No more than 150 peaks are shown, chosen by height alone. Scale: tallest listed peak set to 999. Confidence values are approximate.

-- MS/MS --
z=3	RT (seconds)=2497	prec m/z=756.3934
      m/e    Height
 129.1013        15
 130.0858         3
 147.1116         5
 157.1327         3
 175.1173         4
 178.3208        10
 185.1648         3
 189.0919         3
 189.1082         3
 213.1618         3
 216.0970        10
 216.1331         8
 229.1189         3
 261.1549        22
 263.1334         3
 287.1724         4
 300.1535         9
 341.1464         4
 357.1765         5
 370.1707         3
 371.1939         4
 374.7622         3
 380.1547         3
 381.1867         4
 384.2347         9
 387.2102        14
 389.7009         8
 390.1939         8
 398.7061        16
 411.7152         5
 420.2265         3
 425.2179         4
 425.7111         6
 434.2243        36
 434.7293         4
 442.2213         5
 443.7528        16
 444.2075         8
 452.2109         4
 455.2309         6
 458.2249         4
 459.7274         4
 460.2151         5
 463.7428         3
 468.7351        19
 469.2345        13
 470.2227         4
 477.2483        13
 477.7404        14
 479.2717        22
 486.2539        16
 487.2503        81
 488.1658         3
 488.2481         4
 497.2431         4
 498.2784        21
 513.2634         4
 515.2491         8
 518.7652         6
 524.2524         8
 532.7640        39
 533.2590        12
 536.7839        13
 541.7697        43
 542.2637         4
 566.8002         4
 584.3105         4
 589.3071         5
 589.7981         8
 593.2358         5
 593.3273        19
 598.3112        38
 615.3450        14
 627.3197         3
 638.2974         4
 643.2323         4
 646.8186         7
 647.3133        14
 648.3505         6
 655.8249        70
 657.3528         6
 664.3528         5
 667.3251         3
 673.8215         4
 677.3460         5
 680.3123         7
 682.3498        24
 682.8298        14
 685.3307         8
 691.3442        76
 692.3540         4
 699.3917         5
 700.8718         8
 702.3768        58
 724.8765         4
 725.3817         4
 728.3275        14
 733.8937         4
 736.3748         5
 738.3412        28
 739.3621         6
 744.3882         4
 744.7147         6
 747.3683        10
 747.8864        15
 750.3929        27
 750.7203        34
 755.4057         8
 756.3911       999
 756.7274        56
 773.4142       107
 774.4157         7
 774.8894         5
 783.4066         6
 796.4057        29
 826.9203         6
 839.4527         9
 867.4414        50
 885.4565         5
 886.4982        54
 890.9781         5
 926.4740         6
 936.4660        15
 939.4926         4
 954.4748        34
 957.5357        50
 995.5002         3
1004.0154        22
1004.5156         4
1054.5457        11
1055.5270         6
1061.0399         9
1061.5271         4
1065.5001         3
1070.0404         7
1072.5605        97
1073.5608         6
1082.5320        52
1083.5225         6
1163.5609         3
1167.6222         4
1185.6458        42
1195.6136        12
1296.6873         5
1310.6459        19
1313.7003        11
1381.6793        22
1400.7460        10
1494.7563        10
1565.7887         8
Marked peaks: 147.1116 [y1], 261.1549 [y2], 390.1939 [y3], 487.2503 [y4], 615.3450 [y5], 702.3768 [y6], 773.4142 [y7], 387.2102 [y7²⁺], 886.4982 [y8], 443.7528 [y8²⁺], 957.5357 [y9], 479.2717 [y9²⁺], 1072.5605 [y10], 536.7839 [y10²⁺], 1185.6458 [y11], 593.3273 [y11²⁺], 1313.7003 [y12], 657.3528 [y12²⁺], 1400.7460 [y13], 700.8718 [y13²⁺], 885.4565 [y17²⁺], 384.2347 [b4], 498.2784 [b5], 796.4057 [b8], 398.7061 [b8²⁺], 867.4414 [b9], 434.2243 [b9²⁺], 954.4748 [b10], 477.7404 [b10²⁺], 1082.5320 [b11], 541.7697 [b11²⁺], 1195.6136 [b12], 598.3112 [b12²⁺], 1310.6459 [b13], 655.8249 [b13²⁺], 1381.6793 [b14], 691.3442 [b14²⁺], 1494.7563 [b15], 747.8864 [b15²⁺], 1565.7887 [b16], 783.4066 [b16²⁺], 826.9203 [b17²⁺], 939.4926 [b19²⁺], 1004.0154 [b20²⁺], 1061.0399 [b21²⁺], 129.1013 [y1-H2O], 130.0858 [y1-NH3], 470.2227 [y4-NH3], 1054.5457 [y10-H2O], 1055.5270 [y10-NH3], 1296.6873 [y12-NH3], 648.3505 [y12-H2O²⁺], 664.3528 [b7-H2O], 389.7009 [b8-H2O²⁺], 425.2179 [b9-H2O²⁺], 425.7111 [b9-NH3²⁺], 936.4660 [b10-H2O], 468.7351 [b10-H2O²⁺], 1065.5001 [b11-NH3], 532.7640 [b11-H2O²⁺], 533.2590 [b11-NH3²⁺], 589.3071 [b12-H2O²⁺], 589.7981 [b12-NH3²⁺], 646.8186 [b13-H2O²⁺], 647.3133 [b13-NH3²⁺], 682.8298 [b14-NH3²⁺], 774.8894 [b16-NH3²⁺], 995.5002 [b20-NH3²⁺], 839.4527 [a9], 926.4740 [a10], 1167.6222 [a12], 750.3929 [precursor-H2O³⁺], 756.3911 [precursor³⁺], 216.0970 [internal-SQ], 216.1331 [internal-SK], 229.1189 [internal-LD], 287.1724 [internal-ASK], 300.1535 [internal-LDA], 341.1464 [internal-PEN], 357.1765 [internal-QLD], 370.1707 [internal-PSNA], 371.1939 [internal-DALA], 444.2075 [internal-SQLD], 434.7293 [b9²⁺+i], 469.2345 [b10-H2O²⁺+i], 756.7274 [precursor³⁺+i], 774.4157 [y7+i], 1004.5156 [b20²⁺+i], 1073.5608 [y10+i]
Peptide: AGVRNPSNASQLDALASKPENK, 99%
PTMs: none | Calculated mass: 2266.1666 Da | Share of listed intensity explained: 87% | Cleavages seen: 16 of 21 | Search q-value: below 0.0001 | Measured neutral mass: 2266.158 Da | Cleavage: one end was not made by the enzyme

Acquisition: The study covers Yarrowia lipolytica and Rhodotorula toruloides. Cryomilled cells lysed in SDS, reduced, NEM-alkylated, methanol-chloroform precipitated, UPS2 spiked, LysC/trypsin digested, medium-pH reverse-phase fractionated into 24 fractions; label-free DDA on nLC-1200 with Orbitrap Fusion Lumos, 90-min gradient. Conditions of this sample: strain: IFO0880; material: cells; method: label-free data-dependent acquisition, Orbitrap Fusion Lumos. Digestion protease: trypsin. The experiment used HCD for fragmentation.